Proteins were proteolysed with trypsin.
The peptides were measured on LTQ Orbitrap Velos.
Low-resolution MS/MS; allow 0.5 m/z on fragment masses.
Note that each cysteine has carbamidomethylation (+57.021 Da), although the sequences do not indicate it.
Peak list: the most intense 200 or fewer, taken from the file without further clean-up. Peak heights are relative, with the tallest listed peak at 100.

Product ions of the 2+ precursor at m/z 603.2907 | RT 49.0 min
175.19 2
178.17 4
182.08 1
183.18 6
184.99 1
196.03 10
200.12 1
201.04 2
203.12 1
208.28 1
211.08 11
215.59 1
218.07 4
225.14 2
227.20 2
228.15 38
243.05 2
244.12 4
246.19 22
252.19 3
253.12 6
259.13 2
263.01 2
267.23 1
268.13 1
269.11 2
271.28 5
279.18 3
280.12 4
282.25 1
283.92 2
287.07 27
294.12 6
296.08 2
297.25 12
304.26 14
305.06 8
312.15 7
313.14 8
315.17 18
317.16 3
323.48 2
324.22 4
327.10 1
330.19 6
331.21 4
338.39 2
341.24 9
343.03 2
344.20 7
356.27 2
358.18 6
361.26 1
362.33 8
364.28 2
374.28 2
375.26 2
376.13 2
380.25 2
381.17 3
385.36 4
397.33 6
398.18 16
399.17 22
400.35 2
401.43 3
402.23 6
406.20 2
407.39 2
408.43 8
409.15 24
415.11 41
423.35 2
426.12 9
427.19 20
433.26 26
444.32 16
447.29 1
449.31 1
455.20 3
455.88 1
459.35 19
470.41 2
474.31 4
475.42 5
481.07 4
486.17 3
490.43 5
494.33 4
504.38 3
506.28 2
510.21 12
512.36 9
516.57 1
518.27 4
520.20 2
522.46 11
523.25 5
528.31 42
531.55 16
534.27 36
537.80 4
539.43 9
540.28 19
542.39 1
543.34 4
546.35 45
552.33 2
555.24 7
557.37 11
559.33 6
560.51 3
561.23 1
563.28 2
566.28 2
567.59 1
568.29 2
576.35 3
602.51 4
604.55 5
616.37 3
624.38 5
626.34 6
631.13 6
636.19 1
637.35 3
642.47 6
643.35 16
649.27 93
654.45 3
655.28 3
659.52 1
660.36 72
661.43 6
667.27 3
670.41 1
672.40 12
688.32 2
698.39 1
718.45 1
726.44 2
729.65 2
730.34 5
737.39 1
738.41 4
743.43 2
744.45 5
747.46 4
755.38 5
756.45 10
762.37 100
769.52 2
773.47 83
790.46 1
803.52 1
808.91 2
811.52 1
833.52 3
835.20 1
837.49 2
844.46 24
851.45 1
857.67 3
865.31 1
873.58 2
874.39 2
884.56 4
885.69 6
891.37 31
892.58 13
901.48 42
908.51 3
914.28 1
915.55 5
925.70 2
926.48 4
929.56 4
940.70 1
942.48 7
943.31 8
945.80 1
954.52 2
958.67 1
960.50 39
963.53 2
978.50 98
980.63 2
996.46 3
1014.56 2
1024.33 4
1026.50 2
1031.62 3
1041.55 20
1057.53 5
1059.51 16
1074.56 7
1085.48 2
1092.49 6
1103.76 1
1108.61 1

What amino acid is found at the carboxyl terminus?
Arginine (R).

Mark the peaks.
[(175.19, "y1"), (304.26, "y2"), (433.26, "y3"), (534.27, "y4"), (649.27, "y5"), (762.37, "y6"), (891.37, "y7"), (978.50, "y8"), (1092.49, "y9"), (228.15, "b2"), (315.17, "b3"), (444.32, "b4"), (557.37, "b5"), (672.40, "b6"), (773.47, "b7"), (211.08, "b2-NH3"), (297.25, "b3-H2O"), (426.12, "b4-H2O"), (427.19, "b4-NH3"), (540.28, "b5-NH3"), (655.28, "b6-NH3"), (755.38, "b7-H2O"), (756.45, "b7-NH3"), (287.07, "y2-NH3 or a3")]

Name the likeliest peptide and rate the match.
LNSELDTEER, confident

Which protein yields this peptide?
14-3-3 family protein (CGC21_13965, A0A3S7XB66), residues 58 to 67 (not unique: other genes encoding it, 1).

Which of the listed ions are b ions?
b2, b3, b4, b5, b6 and b7.